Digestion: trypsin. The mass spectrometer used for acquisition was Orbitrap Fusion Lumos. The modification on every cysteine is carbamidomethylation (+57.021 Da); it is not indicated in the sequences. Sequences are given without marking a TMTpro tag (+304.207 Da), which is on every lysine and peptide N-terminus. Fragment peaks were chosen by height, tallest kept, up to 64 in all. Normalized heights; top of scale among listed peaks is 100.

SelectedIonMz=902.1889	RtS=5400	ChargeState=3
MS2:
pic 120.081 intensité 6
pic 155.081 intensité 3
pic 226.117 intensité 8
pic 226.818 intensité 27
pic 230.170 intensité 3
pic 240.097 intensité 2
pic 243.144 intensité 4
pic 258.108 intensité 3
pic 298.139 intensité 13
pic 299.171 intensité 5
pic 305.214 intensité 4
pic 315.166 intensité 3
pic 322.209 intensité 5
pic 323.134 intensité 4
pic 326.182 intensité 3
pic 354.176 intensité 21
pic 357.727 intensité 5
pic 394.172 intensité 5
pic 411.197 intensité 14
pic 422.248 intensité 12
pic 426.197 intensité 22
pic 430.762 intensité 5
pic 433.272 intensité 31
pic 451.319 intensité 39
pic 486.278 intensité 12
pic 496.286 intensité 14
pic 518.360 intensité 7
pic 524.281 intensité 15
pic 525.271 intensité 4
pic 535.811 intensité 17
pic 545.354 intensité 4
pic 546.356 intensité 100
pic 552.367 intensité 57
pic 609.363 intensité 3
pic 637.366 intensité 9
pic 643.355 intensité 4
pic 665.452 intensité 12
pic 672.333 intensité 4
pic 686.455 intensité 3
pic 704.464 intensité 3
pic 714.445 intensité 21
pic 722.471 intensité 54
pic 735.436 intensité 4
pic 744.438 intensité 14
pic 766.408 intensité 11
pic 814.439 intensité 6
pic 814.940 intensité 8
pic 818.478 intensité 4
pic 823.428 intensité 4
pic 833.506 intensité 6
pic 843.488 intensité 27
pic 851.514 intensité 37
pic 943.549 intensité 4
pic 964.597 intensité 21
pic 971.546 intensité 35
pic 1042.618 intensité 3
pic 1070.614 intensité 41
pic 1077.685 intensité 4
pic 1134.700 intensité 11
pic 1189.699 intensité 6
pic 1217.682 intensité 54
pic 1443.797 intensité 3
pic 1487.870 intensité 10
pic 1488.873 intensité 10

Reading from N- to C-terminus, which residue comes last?
K, lysine.

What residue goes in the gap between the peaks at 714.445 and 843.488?
Subtraction gives 129.043, which matches the residue mass of glutamate (E) (129.043).

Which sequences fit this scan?
QIPAEQVFPGAQGLLEGLTK, very high

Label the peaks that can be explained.
b2	546.36
y2	552.37
y4	722.47
b8	1217.68
b7	1070.61
y1	451.32
y5	851.51
b6	971.55
b1	433.27
b5	843.49
PAEQ internal	426.20
b4	714.45
PGAQ internal	354.18
y6	964.60
PGAQGL internal	524.28
PGAQG internal	411.20
y12++	744.44
PAE internal	298.14
y3	665.45
y8	1134.70
y12 iso1	1488.87
y12	1487.87
PGA internal	226.12
a2	518.36
Imm-F	120.08
y5-H2O	833.51
QGL internal	299.17
cleaved tag	305.21
PAEQVF internal	672.33
y12-H2O++	735.44
y7	1077.69
a6	943.55
PG internal	155.08
a7	1042.62
EQ internal	258.11
a4	686.46
y4-H2O	704.46
EQ-H2O internal	240.10

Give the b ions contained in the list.
b1, b2, b4, b5, b6, b7 and b8.

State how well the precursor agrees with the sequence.
The error is -0.3 ppm relative to the theoretical m/z of 902.1892.

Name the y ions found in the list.
y1, y2, y3, y4, y5, y6, y7, y8 and y12.